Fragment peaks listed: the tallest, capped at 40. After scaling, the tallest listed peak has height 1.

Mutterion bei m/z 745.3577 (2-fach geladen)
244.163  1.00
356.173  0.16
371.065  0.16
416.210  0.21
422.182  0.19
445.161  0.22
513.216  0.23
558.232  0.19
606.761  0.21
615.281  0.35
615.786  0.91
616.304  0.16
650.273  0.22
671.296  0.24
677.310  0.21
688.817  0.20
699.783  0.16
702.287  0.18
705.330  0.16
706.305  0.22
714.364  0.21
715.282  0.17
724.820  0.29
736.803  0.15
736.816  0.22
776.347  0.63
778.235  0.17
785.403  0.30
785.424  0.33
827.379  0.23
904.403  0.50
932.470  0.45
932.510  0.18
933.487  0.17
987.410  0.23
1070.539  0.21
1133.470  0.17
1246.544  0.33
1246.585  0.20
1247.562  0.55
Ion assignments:
244.163  y2+
416.210  y4+
445.161  FC(+57.02)H internal
558.232  b4+
606.761  y11-NH3++
615.281  y11++
688.817  y12++
714.364  y7+
776.347  b6+
785.403  y8+
904.403  b7+
932.470  y9+
1246.544  b11+
Peptide call: IFC(+57.02)HFAQGIGDPK
Estimated confidence: near certain
Modifications: carbamidomethylation on C3
Theoretical neutral mass: 1488.7184 Da
Explained intensity: 43%
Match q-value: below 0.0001
Termini: one end was not made by the enzyme
Order not shown by the fragments: C3-H4, G8-I9, G10-D11, P12-K13

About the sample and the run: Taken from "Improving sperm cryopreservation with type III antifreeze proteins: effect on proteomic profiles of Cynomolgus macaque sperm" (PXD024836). The peptides result from digestion with trypsin. Run on timsTOF Pro.